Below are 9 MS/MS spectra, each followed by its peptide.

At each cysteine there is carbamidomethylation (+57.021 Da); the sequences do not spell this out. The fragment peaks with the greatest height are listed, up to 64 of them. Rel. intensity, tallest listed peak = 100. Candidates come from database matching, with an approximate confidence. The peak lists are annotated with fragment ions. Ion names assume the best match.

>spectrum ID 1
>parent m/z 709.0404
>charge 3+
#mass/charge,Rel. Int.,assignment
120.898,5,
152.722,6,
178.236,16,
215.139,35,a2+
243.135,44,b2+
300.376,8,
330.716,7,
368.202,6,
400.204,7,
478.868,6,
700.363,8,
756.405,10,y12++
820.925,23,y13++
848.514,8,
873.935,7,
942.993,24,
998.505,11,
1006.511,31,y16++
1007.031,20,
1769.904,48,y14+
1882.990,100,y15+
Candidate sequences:
- IELEEIIEEIRPDIEER (prob. 0.90)
PTMs: none
Backbone bonds with an ion: 5 of 16

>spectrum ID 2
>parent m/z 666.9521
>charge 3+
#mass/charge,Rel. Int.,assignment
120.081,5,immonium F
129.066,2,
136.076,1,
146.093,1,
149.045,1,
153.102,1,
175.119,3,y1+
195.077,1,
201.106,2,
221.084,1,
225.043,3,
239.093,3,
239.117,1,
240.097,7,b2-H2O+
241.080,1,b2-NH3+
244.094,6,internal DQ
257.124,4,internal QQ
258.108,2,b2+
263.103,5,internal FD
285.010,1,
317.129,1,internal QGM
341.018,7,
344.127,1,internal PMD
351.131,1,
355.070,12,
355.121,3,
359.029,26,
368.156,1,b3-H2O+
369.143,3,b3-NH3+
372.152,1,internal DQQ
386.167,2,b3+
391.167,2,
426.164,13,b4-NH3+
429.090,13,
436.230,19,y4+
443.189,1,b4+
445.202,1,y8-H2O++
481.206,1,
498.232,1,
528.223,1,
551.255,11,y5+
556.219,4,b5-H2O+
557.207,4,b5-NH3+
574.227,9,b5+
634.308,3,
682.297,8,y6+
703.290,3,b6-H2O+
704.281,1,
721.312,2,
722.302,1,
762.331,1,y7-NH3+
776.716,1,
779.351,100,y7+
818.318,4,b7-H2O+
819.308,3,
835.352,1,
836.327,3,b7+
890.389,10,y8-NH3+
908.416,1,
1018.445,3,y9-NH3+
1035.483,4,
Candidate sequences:
- QEQGMFDQQQPMDGGFR (prob. 0.99)
PTMs: none
Backbone bonds with an ion: 10 of 16

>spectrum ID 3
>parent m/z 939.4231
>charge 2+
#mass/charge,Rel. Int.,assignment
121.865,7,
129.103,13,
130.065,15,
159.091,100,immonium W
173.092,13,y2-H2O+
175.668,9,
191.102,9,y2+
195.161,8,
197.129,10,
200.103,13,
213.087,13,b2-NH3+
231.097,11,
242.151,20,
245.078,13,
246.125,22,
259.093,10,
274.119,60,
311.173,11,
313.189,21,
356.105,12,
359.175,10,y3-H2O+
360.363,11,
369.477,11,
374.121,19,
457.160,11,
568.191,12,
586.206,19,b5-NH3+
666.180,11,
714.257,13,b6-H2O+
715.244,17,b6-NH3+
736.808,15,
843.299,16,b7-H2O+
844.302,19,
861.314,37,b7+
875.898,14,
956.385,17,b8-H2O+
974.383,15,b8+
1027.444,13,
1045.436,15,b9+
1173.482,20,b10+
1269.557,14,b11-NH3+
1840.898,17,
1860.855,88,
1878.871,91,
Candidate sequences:
- QTEEDEELAQLQSWAT (prob. 0.90)
PTMs: none
Backbone bonds with an ion: 5 of 15

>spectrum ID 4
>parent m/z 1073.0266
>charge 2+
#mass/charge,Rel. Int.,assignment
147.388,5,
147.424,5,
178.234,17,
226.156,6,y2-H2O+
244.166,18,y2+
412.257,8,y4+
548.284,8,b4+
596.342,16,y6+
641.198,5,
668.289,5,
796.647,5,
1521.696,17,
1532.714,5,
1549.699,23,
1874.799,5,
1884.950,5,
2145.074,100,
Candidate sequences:
- RYIDEQTEDNATLPSPAPK (prob. 0.90)
PTMs: none
Backbone bonds with an ion: 4 of 18

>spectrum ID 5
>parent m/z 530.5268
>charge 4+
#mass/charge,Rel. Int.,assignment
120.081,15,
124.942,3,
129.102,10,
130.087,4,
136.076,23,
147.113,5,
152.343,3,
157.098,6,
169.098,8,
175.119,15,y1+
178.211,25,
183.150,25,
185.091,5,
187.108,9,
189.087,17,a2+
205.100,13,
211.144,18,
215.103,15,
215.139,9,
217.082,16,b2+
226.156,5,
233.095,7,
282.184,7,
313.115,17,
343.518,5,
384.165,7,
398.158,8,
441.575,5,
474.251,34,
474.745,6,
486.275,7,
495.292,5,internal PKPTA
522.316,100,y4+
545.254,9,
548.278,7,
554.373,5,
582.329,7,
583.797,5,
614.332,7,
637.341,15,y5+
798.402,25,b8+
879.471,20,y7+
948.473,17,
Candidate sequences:
- SESPKPTAPLTMEIDPHLR (prob. 0.90)
PTMs: none
Backbone bonds with an ion: 6 of 18

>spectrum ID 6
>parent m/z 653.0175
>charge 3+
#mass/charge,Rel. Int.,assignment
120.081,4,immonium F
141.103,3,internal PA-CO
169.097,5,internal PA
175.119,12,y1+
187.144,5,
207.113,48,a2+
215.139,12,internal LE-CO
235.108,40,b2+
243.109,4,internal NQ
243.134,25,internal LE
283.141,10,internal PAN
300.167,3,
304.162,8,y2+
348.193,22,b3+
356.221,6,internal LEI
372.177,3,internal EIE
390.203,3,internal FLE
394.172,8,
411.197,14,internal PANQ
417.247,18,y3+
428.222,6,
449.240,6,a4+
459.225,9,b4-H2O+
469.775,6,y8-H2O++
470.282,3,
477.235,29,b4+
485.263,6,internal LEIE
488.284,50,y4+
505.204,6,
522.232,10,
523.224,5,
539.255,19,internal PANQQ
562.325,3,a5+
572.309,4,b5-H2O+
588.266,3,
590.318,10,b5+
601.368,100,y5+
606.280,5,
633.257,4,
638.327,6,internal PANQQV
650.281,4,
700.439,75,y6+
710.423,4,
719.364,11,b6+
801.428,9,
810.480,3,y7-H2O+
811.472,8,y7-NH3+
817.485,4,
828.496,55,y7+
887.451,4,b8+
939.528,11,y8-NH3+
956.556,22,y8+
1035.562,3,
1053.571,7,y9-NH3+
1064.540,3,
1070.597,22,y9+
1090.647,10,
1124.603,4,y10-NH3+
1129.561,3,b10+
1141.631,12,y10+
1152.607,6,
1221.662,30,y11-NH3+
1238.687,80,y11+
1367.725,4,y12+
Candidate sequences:
- SFLEIEPANQQVLALER (prob. 0.99)
PTMs: none
Backbone bonds with an ion: 15 of 16

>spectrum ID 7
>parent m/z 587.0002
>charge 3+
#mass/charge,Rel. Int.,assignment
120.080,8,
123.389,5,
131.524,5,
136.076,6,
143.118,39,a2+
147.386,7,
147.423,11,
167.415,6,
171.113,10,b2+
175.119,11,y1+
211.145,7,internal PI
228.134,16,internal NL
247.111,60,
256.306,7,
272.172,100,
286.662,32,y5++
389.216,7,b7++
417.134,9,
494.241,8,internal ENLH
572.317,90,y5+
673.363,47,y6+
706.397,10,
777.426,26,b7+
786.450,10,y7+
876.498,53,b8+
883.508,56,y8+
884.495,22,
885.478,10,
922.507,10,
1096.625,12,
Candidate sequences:
- AVENLHIVPITPNSVR (prob. 0.90)
PTMs: none
Backbone bonds with an ion: 7 of 15

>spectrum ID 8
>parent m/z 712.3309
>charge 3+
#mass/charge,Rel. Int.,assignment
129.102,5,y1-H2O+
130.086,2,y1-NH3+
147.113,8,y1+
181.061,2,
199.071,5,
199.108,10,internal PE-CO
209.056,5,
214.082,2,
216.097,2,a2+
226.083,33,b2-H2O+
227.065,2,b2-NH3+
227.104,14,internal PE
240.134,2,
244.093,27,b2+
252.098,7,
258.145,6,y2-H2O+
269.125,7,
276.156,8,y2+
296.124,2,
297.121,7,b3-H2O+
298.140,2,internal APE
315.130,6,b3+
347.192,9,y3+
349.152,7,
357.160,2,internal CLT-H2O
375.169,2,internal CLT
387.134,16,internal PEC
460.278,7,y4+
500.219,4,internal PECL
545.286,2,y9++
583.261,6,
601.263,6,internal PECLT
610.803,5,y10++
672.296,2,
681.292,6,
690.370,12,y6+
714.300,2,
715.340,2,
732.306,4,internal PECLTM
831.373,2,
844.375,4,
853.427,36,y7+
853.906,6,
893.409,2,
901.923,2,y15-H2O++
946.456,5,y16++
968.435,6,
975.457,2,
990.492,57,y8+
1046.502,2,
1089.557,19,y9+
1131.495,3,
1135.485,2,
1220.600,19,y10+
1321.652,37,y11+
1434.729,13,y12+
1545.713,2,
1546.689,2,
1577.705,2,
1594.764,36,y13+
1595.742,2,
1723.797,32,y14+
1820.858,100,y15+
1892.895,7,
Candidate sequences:
- ENAPECLTMVHYTELAEK (prob. 0.99)
PTMs: only the fixed ones
Backbone bonds with an ion: 15 of 17

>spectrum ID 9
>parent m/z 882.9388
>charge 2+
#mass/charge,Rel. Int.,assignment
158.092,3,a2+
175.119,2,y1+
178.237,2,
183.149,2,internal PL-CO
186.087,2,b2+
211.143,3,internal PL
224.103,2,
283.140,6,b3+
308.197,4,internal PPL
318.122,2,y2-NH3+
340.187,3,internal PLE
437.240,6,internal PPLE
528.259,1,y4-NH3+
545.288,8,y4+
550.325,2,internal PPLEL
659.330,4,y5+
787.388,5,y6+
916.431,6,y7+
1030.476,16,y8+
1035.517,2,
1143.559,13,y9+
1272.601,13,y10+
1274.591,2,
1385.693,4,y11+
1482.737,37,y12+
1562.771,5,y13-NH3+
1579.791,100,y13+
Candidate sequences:
- NAPPLELNEQNPLCR (prob. 0.99)
PTMs: only the fixed ones
Backbone bonds with an ion: 11 of 14

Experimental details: The study covers Spodoptera frugiperda and Trichoplusia ni. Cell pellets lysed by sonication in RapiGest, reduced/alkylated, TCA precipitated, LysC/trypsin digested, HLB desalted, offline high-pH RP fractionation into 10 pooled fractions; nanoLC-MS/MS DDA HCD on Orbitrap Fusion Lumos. Digestion: trypsin. Processing: isotope clusters collapsed and converted to charge 1; other peaks left as measured.